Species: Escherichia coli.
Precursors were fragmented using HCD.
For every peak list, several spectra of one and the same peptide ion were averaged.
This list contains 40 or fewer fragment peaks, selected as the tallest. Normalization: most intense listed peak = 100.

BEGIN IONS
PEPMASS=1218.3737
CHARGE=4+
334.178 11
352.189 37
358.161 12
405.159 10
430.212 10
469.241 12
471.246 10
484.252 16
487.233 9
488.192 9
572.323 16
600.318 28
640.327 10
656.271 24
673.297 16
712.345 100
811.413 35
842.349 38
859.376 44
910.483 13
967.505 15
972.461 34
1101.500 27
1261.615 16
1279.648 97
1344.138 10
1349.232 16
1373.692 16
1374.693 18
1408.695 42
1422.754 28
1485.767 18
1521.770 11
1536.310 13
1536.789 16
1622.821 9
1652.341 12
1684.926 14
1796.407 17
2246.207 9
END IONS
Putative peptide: C[Carbamidomethyl]GIVGLPNVGKSTLFNALTKAGIEAANFPFC[Carbamidomethyl]TIEPNTGVVPMPDPR (0.90)
PTMs: carbamidomethylation on C1 and carbamidomethylation on C31
Elemental formula: C217H345N57O64S3
Theoretical neutral mass: 4869.4656 Da
Share of listed intensity explained: 58%
Protein: Ribosome-binding ATPase YchF (ychF, P0ABU2)
Organism: Escherichia coli
Fragment assignments: {"internal PFC[Carbamidomethyl]": 405.159, "b4": 430.212, "internal PNTGV": 469.241, "y4": 484.252, "b5": 487.233, "a6": 572.323, "b6": 600.318, "y12^2": 640.327, "y6": 712.345, "b8": 811.413, "b9": 910.483, "b10": 967.505, "y12": 1279.648, "b27^2": 1349.232, "y13": 1408.695, "b28^2": 1422.754, "y14": 1521.770, "b30-NH3^2": 1536.310, "b30-NH3^2 M+1": 1536.789, "y15": 1622.821, "b34^2": 1796.407}